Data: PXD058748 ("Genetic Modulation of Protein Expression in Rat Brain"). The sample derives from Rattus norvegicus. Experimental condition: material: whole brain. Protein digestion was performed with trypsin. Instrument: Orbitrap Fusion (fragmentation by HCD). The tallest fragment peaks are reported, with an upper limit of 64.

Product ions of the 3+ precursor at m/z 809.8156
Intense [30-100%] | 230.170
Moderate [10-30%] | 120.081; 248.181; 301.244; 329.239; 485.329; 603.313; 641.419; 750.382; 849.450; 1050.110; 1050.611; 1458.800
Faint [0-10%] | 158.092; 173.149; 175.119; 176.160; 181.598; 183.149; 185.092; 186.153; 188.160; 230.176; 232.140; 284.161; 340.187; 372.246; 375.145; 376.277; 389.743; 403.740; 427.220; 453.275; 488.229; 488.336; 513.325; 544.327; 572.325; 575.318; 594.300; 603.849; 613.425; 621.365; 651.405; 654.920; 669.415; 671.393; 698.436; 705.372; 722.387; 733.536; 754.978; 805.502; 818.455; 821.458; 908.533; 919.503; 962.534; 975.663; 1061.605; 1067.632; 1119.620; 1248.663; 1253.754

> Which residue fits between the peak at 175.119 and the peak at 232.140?
The observed gap, 57.021, agrees with the residue mass of glycine (G), 57.021.

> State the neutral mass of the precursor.
Taking the proton mass 1.00728 off the m/z and then multiplying by 3 gives 2426.425 Da.

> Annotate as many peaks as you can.
y1+ +R (175.119), y2+ +G (232.140), y6+ (705.372), y7+ +L (818.455), y8+ +T (919.503), y10+ +SL (1119.620), y11+ +E (1248.663), y13+ +PL (1458.800), y14++ +K(+229.16) (908.533), y17++ +PSV (1050.110), b1+ +(+229.16)-V (329.239), b3+ +PS (513.325), b5++ +VK(+229.16) (485.329), b8++ +PLE (654.920), b9++ +S (698.436), b10++ +L (754.978), b11++ +T (805.502), y1-NH3+ (158.092), y3-NH3+ (375.145), y4-NH3+ (488.229), a1+ (301.244), int. PSV (284.161), int. PLE (340.187), int. PLES (427.220), int. PSVK(+229.16) (641.419), intact tag (230.170), y17++ isotope (1050.611)

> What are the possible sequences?
(+229.16)-VPSVK(+229.16)PLESLTLSLLC(+57.02)GR (99%)

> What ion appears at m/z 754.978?
Peak at m/z 754.978, assigned b10++: the first 10 residues (VPSVKPLESL), charge 2+.

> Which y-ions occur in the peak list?
y1, y2, y6, y7, y8, y10, y11, y13, y14 and y17.